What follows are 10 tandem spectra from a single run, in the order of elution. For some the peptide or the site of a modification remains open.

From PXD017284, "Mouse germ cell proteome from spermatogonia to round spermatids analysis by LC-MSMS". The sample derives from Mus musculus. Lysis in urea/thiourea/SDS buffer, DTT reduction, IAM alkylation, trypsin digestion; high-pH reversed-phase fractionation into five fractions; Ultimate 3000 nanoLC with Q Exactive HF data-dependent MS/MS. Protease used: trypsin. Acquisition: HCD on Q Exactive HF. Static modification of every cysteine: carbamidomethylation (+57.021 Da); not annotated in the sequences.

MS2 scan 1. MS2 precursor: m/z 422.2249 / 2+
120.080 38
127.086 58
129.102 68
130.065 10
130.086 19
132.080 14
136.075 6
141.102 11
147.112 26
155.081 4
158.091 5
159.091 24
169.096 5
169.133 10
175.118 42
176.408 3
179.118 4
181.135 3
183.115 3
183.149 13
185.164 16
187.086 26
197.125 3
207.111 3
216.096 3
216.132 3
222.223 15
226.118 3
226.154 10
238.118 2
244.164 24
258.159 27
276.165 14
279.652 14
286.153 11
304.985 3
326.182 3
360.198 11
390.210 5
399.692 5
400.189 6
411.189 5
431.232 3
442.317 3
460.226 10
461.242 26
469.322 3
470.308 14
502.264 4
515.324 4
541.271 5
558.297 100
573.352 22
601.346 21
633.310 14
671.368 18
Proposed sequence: VWPASQR (90%)
Monoisotopic mass: 842.4399 Da
Protein match: Ceramide transfer protein (Cert1, Q9EQG9)
Annotation: y_1-NH3 at 158.091, immonium W at 159.091, y_1 at 175.118, a_2 at 258.159, y_5(2+) at 279.652, b_2 at 286.153, y_3 at 390.210, y_4 at 461.242, b_5 at 541.271, y_5 at 558.297

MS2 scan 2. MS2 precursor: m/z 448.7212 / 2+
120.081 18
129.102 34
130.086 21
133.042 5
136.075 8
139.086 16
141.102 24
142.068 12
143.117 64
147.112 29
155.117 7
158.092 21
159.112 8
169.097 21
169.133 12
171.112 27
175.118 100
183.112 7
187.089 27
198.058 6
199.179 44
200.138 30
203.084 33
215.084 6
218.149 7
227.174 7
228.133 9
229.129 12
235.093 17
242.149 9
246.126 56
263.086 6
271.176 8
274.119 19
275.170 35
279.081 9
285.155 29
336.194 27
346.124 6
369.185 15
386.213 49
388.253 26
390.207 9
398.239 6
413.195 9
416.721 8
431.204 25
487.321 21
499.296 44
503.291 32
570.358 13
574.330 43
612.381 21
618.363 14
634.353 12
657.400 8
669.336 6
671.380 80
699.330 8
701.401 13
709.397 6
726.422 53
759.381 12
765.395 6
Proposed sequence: MMM[Oxidation]VLGAK (40%); alternatively MM[Oxidation]MVLGAK (40%); alternatively M[Oxidation]MMVLGAK (5%)
These differ only in where the modification sits.
Protein match: Chromodomain-helicase-DNA-binding protein 4 (Chd4, Q6PDQ2)
Annotation (top candidate): y_1-H2O at 129.102, y_1-NH3 at 130.086, y_1 at 147.112, y_2-H2O at 200.138, y_2 at 218.149, a_2 at 235.093, b_2 at 263.086, y_3 at 275.170, b_3-CH4SO at 346.124, y_4 at 388.253, prec-CH4SO(2+) at 416.721, y_5 at 487.321, y_6-CH4SO at 570.358, y_6 at 634.353, y_7-CH4SO at 701.401, y_7 at 765.395
Further peaks fit a co-eluting peptide: IIPALQSR, 2+, precursor 449.28. Ions: y_1 at 175.118, b_2 at 227.174, y_3 at 390.207, y_4 at 503.291, y_5 at 574.330, y_6 at 671.380

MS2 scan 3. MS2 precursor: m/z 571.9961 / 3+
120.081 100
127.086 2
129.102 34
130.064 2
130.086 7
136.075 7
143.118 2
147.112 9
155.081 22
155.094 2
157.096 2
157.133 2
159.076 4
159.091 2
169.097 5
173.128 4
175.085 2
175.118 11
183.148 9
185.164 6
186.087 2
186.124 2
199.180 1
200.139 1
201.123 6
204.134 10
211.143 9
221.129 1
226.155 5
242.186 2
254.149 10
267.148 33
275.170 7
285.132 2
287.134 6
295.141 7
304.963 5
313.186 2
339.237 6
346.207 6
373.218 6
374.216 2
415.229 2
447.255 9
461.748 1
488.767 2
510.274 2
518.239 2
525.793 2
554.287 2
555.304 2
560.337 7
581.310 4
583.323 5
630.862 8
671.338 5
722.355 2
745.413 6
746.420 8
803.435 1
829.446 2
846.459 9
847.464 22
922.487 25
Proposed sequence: LSPGVPLKPMLAHPTR (90%)
Monoisotopic mass: 1712.9760 Da
Protein match: DNA ligase 1 (Lig1, P37913)
Annotation: a_2 at 173.128, y_1 at 175.118, b_2 at 201.123, y_3 at 373.218, y_8(2+) at 461.748, y_4 at 510.274, y_9(2+) at 525.793, y_5 at 581.310, y_11(2+) at 630.862, y_8 at 922.487

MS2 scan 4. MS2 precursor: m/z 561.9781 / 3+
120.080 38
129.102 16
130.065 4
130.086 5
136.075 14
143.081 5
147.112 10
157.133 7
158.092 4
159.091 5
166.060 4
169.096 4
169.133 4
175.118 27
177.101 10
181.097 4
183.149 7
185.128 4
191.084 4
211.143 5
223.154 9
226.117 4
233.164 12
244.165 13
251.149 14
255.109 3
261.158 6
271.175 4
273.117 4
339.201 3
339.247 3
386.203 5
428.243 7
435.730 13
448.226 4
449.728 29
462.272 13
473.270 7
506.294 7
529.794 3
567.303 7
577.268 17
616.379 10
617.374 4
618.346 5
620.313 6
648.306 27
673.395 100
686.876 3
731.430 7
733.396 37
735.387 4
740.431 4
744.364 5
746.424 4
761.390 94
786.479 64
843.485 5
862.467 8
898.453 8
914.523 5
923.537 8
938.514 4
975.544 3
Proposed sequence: RYQEALHLGSQLLR (99%)
Monoisotopic mass: 1682.9216 Da
Protein match: 26S proteasome non-ATPase regulatory subunit 11 (Psmd11, Q8BG32)
Annotation: immonium Y at 136.075, AL-CO internal at 157.133, y_1-NH3 at 158.092, y_1 at 175.118, AL internal at 185.128, LH-CO internal at 223.154, LH internal at 251.149, GSQ-H2O internal at 255.109, y_2-NH3 at 271.175, GSQ internal at 273.117, LGSQ internal at 386.203, b_3 at 448.226, b_7(2+) at 449.728, y_8(2+) at 462.272, b_4 at 577.268, y_5 at 616.379, a_5 at 620.313, b_5 at 648.306, y_6 at 673.395, a_6 at 733.396, b_6-NH3 at 744.364, b_6 at 761.390, y_7 at 786.479, b_7 at 898.453, y_8 at 923.537

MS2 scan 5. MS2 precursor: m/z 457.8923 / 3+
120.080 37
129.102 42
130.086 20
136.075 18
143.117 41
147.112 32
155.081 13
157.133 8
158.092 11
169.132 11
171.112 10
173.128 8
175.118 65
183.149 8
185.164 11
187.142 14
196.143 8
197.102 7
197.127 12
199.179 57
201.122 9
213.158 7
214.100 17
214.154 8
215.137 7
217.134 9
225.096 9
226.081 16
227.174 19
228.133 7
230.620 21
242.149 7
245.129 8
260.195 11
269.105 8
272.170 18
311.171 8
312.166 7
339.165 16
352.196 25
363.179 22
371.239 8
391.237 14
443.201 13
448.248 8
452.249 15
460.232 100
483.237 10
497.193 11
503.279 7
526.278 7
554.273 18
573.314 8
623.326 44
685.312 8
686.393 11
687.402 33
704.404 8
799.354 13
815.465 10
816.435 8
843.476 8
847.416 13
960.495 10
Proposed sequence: TLHMAMNLPGMR (99%)
Monoisotopic mass: 1370.6621 Da
Protein match: Tetratricopeptide repeat protein 21B (Ttc21b, Q0HA38)
Annotation: y_1-NH3 at 158.092, y_1 at 175.118, a_2 at 187.142, b_2-H2O at 197.127, b_2 at 215.137, y_4(2+) at 230.620, b_3 at 352.196, y_3 at 363.179, y_4-NH3 at 443.201, y_4 at 460.232, b_4 at 483.237, b_5 at 554.273, y_5 at 573.314, b_6 at 685.312, b_7 at 799.354
Further peaks fit a co-eluting peptide: AVQIISHPFFGR, 3+, precursor 457.92. Ions: b_2 at 171.112, y_4 at 526.278, y_5 at 623.326, y_7 at 847.416, y_8 at 960.495

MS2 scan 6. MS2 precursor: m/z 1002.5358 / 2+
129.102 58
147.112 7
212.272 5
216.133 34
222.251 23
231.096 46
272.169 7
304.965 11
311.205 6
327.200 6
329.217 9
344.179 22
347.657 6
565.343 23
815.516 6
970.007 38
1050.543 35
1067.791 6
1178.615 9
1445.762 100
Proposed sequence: TELSKPVAQPWMAPPVPR (90%)
Monoisotopic mass: 2003.0663 Da
Protein match: Mitotic checkpoint serine/threonine-protein kinase BUB1 beta (Bub1b, Q9Z1S0)
Annotation: SK internal at 216.133, b_2 at 231.096, y_2 at 272.169, LSK-H2O internal at 311.205, LSK internal at 329.217, b_3 at 344.179, y_5 at 565.343, y_9 at 1050.543, y_10 at 1178.615, y_13 at 1445.762

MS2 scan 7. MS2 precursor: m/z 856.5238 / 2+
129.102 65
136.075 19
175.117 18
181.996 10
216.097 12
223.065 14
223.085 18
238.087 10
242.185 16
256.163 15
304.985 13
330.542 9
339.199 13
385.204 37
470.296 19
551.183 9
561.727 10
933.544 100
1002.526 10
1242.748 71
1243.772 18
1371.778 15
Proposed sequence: IKVEPVIPAPSPVIPR (90%)
Monoisotopic mass: 1711.0396 Da
Protein match: Transcription initiation factor TFIID subunit 3 (Taf3, Q5HZG4)
Annotation: y_1 at 175.117, b_2 at 242.185, b_4 at 470.296, y_9 at 933.544, y_12 at 1242.748, y_13 at 1371.778

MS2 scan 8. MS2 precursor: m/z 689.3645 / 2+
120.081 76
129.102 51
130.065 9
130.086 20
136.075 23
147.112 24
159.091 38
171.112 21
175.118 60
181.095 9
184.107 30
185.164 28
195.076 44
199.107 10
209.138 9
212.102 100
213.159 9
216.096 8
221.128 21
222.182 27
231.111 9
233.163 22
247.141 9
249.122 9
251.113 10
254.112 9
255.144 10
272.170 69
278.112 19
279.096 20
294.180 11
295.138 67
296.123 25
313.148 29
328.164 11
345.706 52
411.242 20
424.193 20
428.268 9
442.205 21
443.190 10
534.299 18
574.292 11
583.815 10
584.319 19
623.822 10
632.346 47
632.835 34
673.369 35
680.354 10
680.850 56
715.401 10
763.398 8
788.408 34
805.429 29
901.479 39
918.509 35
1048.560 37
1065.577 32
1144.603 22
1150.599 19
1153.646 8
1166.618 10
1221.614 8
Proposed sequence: NPTFLDYVRPR (99%)
Monoisotopic mass: 1376.7201 Da
Protein match: Sterol O-acyltransferase 1 (Soat1, Q61263)
Annotation: immonium F at 120.081, immonium Y at 136.075, PT-CO internal at 171.112, y_1 at 175.118, PT-H2O internal at 181.095, a_2 at 184.107, b_2-NH3 at 195.076, PT internal at 199.107, b_2 at 212.102, TF-CO internal at 221.128, TF-H2O internal at 231.111, TF internal at 249.122, y_2-NH3 at 255.144, y_2 at 272.170, DY internal at 279.096, b_3-H2O at 295.138, b_3-NH3 at 296.123, b_3 at 313.148, y_5(2+) at 345.706, y_3-NH3 at 411.242, y_3 at 428.268, b_4-H2O at 442.205, b_4-NH3 at 443.190, y_9(2+) at 583.815, y_10-NH3(2+) at 623.822, y_10(2+) at 632.346, y_5-NH3 at 673.369, prec-H2O(2+) at 680.354, prec-NH3(2+) at 680.850, y_6-NH3 at 788.408, y_6 at 805.429, y_7-NH3 at 901.479, y_7 at 918.509, y_8-NH3 at 1048.560, y_8 at 1065.577, y_9 at 1166.618

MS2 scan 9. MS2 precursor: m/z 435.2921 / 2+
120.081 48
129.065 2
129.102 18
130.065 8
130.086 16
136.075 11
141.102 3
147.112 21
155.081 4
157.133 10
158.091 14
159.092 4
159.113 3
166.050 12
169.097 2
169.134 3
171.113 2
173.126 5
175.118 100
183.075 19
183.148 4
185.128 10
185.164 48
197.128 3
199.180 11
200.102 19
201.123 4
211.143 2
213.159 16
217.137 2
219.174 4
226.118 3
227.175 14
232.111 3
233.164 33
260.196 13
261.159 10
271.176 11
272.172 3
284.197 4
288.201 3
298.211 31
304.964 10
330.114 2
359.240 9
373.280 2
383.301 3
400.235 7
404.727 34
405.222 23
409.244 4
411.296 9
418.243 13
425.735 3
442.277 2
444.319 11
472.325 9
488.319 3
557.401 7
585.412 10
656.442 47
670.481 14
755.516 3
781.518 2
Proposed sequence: AQILALLK (99%)
Monoisotopic mass: 868.5746 Da
Annotation: y_1-H2O at 129.102, y_1-NH3 at 130.086, y_1 at 147.112, b_2-NH3 at 183.075, b_2 at 200.102, y_2 at 260.196, y_3 at 373.280, b_4-NH3 at 409.244, y_4 at 444.319, y_5 at 557.401, y_6 at 670.481, y_7-NH3 at 781.518

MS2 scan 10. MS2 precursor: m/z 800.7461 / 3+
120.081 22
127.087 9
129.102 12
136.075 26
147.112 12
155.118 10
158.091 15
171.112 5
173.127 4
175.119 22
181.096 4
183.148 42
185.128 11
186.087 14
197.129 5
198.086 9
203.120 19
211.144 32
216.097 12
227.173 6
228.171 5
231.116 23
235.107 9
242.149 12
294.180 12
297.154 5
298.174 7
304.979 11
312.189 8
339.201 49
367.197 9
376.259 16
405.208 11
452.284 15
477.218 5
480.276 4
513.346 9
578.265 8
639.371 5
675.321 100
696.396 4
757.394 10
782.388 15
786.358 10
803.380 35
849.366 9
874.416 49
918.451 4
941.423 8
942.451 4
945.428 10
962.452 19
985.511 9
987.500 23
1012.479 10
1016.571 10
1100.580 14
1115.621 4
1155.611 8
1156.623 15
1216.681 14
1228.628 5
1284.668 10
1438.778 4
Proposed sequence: NADGSIQYLPIQLLAQPTAACR (99%)
Monoisotopic mass: 2399.2267 Da
Protein match: Unconventional myosin-IXb (Myo9b, Q9QY06)
Annotation: immonium Y at 136.075, a_2 at 158.091, y_1 at 175.119, LP-CO internal at 183.148, LA internal at 185.128, b_2 at 186.087, LP internal at 211.144, LL internal at 227.173, IQ internal at 242.149, AQP internal at 297.154, PIQ internal at 339.201, IQY internal at 405.208, LPIQ internal at 452.284, y_4 at 477.218, y_5 at 578.265, y_6 at 675.321, y_7-NH3 at 786.358, y_7 at 803.380, b_8 at 849.366, y_8 at 874.416, b_9-NH3 at 945.428, b_9 at 962.452, y_9 at 987.500, y_10 at 1100.580, y_11 at 1228.628, y_13 at 1438.778